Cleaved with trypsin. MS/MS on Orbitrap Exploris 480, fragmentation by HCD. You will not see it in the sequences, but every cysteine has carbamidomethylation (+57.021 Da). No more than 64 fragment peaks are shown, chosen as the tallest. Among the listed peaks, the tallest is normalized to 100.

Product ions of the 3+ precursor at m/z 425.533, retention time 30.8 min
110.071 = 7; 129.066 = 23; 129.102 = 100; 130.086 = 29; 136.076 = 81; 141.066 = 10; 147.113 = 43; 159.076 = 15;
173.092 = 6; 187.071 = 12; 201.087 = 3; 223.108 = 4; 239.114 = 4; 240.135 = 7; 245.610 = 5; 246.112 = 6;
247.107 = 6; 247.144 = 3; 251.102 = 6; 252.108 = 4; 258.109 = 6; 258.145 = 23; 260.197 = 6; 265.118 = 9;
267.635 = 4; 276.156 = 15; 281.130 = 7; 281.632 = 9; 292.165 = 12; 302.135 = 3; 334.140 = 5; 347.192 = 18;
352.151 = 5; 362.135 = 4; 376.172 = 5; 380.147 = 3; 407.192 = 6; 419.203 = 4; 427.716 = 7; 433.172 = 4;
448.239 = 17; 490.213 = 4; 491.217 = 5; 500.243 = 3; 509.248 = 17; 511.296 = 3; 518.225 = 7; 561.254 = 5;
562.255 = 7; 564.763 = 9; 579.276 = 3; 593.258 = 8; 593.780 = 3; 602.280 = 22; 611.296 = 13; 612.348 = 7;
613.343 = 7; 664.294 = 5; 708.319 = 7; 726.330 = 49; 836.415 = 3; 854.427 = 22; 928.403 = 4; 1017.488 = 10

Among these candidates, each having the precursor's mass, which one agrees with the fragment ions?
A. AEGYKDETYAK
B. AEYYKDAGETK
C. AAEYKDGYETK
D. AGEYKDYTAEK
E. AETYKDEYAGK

AGEYKDYTAEK, candidate D. How many b and y ions does each candidate match? 11 for A, 3 for B, 2 for C, 14 for D and 5 for E.

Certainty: almost certain, 99%
Peak identities: 129.102 y1-H2O, 136.076 imm. Y, 726.330 y6, 147.113 y1, 130.086 y1-NH3, 258.145 y2-H2O, 129.066 b2, 854.427 y7, 602.280 y10²⁺, 347.192 y3, 448.239 y4, 509.248 y8²⁺, 276.156 y2, 159.076 int GE-CO, 292.165 int YK, 187.071 int GE, 1017.488 y8, 265.118 int YT, 564.763 y9-H2O²⁺, 427.716 y7²⁺, 708.319 y6-H2O, 407.192 int YKD, 247.107 int YT-H2O, 258.109 b3, 173.092 int TA, 491.217 b9-H2O²⁺, 664.294 b6, 928.403 b8, 419.203 y7-NH3²⁺, 362.135 int DYT-H2O, 380.147 int DYT, 836.415 y7-H2O, 201.087 int AE, 302.135 int TAE, 500.243 y8-H2O²⁺